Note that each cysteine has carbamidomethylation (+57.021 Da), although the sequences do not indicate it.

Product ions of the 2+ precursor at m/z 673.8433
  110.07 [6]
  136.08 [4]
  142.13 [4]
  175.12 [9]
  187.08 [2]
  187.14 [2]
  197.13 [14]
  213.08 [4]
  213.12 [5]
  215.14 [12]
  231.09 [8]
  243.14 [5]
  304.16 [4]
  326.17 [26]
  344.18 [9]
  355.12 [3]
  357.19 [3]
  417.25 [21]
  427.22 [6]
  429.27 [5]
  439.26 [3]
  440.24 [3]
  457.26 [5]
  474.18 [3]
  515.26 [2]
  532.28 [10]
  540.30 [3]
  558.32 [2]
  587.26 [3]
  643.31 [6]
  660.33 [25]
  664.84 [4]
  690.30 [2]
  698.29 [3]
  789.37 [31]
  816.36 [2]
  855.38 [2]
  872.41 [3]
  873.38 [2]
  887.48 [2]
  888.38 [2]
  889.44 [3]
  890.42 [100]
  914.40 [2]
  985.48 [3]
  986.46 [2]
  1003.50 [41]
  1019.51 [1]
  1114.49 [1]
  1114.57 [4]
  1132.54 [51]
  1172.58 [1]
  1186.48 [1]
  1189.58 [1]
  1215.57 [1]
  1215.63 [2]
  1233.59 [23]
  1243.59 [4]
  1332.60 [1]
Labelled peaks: 175.12 is y(1) +R, 304.16 is y(2) +E, 789.37 is y(7), 890.42 is y(8) +T, 1003.50 is y(9) +L, 1233.59 is y(11) +ET, 243.14 is b(2) +IE, 344.18 is b(3) +T, 457.26 is b(4) +L, 558.32 is b(5) +T, 1172.58 is b(11), 872.41 is y(8)-H2O, 873.38 is y(8)-NH3, 985.48 is y(9)-H2O, 1215.57 is y(11)-H2O, 326.17 is b(3)-H2O, 439.26 is b(4)-H2O, 540.30 is b(5)-H2O, 215.14 is a(2), 429.27 is a(4), 664.84 is parent-H2O^2
Call: IETLTAELGDER
Reliability: high, 95%
Alternatives: -
Modified residues: none; Mass error: -0.4 ppm; Intensity explained: 57%; Neutral mass: 1345.672 Da; Residues whose order the peaks leave open: A6-D10

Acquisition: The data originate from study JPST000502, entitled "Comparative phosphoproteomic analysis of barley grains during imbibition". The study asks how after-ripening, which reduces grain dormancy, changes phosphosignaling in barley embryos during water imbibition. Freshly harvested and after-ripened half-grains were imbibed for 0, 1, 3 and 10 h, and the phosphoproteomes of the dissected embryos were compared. Recorded for this sample: organism: Hordeum vulgare; strain: Golden Promise; material: embryo; extract: phosphopeptide enrichment (HAMMOC, titania). Enzymatic digestion was performed using trypsin. Acquisition was done on TripleTOF 5600.